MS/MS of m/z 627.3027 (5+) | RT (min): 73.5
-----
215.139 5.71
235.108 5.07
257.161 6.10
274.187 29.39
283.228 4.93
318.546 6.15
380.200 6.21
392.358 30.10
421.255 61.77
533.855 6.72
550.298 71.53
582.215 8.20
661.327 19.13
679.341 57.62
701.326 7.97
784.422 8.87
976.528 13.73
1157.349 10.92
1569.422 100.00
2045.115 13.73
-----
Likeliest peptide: KAGEEWLITHEDAEYHIC(cam)SALEEFVR
Est. probability: 60%
Next best: anything else (prob. 40%)
Precursor neutral mass: 3131.477 Da
Assignments:
| m/z | ion |
|---|---|
| 550.298 | y4 |
| 421.255 | y3 |
| 679.341 | y5 |
| 274.187 | y2 |
| 661.327 | y5-H2O |
| 701.326 | b6 |
| 257.161 | b3 |
| 215.139 | internal-IT |

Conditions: This sample is of Schistosoma mansoni origin. Sample details: material: esophageal fragment; time: adult, 45 days after mouse infection. The protein sample was treated with trypsin for digestion.